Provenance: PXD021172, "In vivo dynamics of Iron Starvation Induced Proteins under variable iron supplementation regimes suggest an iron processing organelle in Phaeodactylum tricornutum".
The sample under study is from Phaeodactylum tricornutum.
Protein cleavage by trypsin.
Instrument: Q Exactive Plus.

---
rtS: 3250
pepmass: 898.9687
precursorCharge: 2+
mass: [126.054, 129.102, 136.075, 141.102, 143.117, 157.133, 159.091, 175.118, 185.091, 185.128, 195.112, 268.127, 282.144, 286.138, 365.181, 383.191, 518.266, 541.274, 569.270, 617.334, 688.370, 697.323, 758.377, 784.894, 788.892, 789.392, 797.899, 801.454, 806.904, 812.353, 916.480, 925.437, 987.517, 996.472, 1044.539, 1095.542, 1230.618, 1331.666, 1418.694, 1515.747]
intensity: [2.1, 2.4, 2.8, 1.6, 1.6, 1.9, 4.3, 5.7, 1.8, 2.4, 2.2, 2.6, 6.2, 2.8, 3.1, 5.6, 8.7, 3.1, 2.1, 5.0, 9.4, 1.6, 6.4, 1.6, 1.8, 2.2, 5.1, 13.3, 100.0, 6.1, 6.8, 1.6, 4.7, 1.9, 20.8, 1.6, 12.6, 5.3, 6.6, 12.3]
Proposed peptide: LAPPSTWGADIAVGSAQR
Confidence in the match: confident
Mods: none
Formula: C79H125N23O25
Monoisotopic mass: 1795.9217 Da
Error: +0.6 ppm
Protein: Glycine cleavage system P protein (GDCP, B7G5Z8)
Residues: 284-301
Taxon: Phaeodactylum tricornutum
Order not fixed by the main ion series: L1-A2, G14-Q17
Annotated peaks: 175.12 y1, 518.27 y5, 617.33 y6, 688.37 y7, 801.45 y8, 916.48 y9, 987.52 y10, 1044.54 y11, 1230.62 y12, 1331.67 y13, 1418.69 y14, 1515.75 y15, 758.38 y15++, 806.90 y16++, 185.13 b2, 996.47 b10, 797.90 y16-H2O++, 157.13 a2, 185.09 int(PS), 195.11 int(PP), 268.13 int(PST-H2O), 282.14 int(PPS), 286.14 int(PST), 383.19 int(PPST), 569.27 int(PPSTW), 159.09 imm W